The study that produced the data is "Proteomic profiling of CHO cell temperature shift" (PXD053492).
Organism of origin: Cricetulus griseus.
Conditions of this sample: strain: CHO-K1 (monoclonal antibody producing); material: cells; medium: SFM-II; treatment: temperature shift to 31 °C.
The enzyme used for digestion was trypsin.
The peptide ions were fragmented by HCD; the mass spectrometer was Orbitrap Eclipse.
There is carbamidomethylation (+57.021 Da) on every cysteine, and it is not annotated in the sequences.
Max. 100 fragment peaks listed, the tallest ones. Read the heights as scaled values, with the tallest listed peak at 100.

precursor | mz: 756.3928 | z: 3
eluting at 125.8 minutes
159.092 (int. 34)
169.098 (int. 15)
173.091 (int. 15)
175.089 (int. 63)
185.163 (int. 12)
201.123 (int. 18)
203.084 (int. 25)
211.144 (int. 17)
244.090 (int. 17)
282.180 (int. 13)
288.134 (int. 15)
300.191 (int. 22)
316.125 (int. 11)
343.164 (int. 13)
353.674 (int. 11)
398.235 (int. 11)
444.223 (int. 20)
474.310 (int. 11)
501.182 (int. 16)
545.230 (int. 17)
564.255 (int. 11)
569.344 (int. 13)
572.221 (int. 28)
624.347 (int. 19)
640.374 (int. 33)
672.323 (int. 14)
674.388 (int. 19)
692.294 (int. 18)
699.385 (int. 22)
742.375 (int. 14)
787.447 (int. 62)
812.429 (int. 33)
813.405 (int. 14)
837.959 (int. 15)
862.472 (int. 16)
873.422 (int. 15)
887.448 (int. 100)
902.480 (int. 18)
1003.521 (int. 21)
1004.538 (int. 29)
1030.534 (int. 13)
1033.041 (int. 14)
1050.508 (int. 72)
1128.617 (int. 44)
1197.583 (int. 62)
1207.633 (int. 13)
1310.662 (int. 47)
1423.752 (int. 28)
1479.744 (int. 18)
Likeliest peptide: AMENVLSVLLFYPEDEAAKK
Estimated probability: 90%
Lower-ranked matches: none
Chemical formula: C103H163N23O32S
Bond coverage: 7 of 19
Stretches of unproven order: A1-M2, E3-V5, L6-V8, P13-K20
Ion assignments: y8 887.448; y8^2 444.223; y9 1050.508; y10 1197.583; y11 1310.662; y12 1423.752; y18^2 1033.041; b2 203.084; b5 545.230; a2 175.089; int VLS-H2O 282.180; int VLS 300.191